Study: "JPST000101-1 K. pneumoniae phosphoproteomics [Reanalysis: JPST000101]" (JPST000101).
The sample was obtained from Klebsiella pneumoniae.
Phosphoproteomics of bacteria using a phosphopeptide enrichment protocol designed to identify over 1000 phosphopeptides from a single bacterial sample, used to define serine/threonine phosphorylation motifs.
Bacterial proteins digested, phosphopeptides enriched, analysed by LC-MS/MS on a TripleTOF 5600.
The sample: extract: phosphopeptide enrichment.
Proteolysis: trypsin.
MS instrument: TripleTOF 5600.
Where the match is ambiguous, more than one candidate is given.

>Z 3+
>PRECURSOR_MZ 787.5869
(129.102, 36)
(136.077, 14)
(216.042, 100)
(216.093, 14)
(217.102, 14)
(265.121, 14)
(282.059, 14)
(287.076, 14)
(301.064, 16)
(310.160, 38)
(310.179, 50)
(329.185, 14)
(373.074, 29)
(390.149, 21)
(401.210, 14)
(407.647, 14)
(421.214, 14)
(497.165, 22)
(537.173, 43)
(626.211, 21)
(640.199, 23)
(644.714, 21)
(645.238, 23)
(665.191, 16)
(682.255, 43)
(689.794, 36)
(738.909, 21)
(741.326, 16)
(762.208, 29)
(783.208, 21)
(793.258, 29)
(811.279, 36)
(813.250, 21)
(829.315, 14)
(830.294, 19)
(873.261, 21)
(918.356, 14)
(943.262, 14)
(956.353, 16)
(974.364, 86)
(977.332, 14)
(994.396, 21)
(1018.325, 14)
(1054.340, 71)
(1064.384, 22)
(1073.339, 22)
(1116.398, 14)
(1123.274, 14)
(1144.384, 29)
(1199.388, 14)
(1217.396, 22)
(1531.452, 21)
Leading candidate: ASNKY(ph)GEY(ph)AY(ph)YEY(ph)EYK (more likely than not, 65%); alternatively ASNKY(ph)GEY(ph)AY(ph)YEYEY(ph)K (less likely, 10%); alternatively ASNKY(ph)GEY(ph)AYY(ph)EY(ph)EYK (less likely, 10%); alternatively AS(ph)NKYGEY(ph)AY(ph)YEY(ph)EYK (less likely, 10%)
The peaks do not settle the modification site.
Neutral mass: 2359.739 Da
Peaks accounted for (top candidate): 310.179 is y(2), 682.255 is y(4), 811.279 is y(5), 974.364 is y(6), 1217.396 is y(7), 644.714 is y(8)++, 1531.452 is y(9), 401.210 is b(4), 830.294 is b(7), 1073.339 is b(8), 537.173 is b(8)++, 1144.384 is b(9), 129.102 is y(1)-H2O, 421.214 is y(3)-H2O, 956.353 is y(6)-H2O, 1199.388 is y(7)-H2O, 665.191 is internal-YEY(ph)E, 136.077 is Y immonium, 216.042 is Y(ph) immonium